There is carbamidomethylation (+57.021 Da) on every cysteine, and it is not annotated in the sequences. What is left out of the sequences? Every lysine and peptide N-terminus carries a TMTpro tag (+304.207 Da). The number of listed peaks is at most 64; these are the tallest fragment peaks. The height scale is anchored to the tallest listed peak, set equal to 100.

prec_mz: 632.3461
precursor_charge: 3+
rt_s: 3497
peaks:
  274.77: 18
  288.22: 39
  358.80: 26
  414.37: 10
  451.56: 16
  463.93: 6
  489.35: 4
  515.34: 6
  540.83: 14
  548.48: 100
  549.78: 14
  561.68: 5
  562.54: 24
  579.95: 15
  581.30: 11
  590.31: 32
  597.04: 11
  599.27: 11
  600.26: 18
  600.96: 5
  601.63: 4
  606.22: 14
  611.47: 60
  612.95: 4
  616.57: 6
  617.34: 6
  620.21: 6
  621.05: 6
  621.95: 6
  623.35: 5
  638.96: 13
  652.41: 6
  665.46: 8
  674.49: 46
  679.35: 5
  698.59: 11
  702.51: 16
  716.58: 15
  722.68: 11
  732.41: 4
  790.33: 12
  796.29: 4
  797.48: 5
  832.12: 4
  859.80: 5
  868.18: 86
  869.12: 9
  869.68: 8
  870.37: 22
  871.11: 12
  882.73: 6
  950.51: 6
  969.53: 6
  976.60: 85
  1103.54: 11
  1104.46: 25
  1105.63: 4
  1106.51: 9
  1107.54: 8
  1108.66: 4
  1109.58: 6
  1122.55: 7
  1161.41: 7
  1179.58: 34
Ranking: {"VGTEVCN(+0.98)GGPAPK": "98%"}
Molecular formula: C69[13C]14H137N17[15N]4O26S; Theoretical neutral mass: 1894.0115 Da; Precursor error: +2.6 ppm; Backbone bonds with an ion: 7 of 12; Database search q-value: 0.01; Protein: Rod cGMP-specific 3',5'-cyclic phosphodiesterase subunit beta (Pde6b, P23440); Neutral mass: 1894.016 Da; Order taken from the database: V1-T3, E4-C6, N7-G8
Peak assignments: y1 (451.56); y2 (548.48); y2 2+ (274.77); y4 (716.58); y4 2+ (358.80); b3 (562.54); b6 (950.51); b8 (1122.55); b9 (1179.58); b9 2+ (590.31); b10 2+ (638.96); b11 2+ (674.49); y4-H2O (698.59); b9-H2O 2+ (581.30); b11-H2O 2+ (665.46)

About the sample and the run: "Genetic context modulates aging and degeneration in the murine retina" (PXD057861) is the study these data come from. Sample from Mus musculus. The sample: material: retina; mixed conditions: nine mouse strains at 4, 12 and 18 months, both sexes, plus pooled carrier channel. Digest: trypsin. Instrument: Orbitrap Eclipse; fragmentation: CID. Low-resolution MS/MS; allow 0.5 m/z on fragment masses.